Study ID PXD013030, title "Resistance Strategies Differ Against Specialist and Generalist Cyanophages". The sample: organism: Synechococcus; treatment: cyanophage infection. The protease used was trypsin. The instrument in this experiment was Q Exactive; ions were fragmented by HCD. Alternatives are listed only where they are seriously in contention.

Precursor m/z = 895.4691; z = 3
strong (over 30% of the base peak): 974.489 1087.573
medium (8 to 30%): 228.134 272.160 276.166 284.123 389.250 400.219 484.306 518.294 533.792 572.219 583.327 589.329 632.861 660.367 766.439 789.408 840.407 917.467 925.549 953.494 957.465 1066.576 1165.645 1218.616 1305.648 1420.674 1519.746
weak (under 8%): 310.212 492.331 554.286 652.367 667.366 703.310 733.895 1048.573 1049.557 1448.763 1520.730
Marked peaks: y2 +TR 276.166 | y3 +L 389.250 | y4 +E 518.294 | y5 +A 589.329 | y6 +A 660.367 | y7 +E 789.408 | y8 +Q 917.467 | y9 +G 974.489 | y10 +I 1087.573 | y11 +M 1218.616 | y12 +S 1305.648 | y13 +D 1420.674 | y14 +V 1519.746 | b3 +TAV 272.160 | b4 +Q 400.219 | b8 840.407 | b9 +L 953.494 | b10 +L 1066.576 | b11 +V 1165.645 | y9-NH3 957.465 | b10-H2O 1048.573 | b10-NH3 1049.557 | b14-H2O 1448.763 | internal VQ 228.134 | internal PDEVLL 667.366
Suggested sequence: TAVQPDEVLLVVDSMIGQEAAELTR (confidence 99%)
Elemental formula: C115H194N30O41S
Calculated mass: 2683.3738 Da
Error: +4.3 ppm
Matched intensity: 75%
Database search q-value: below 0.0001
Observed mass: 2683.385 Da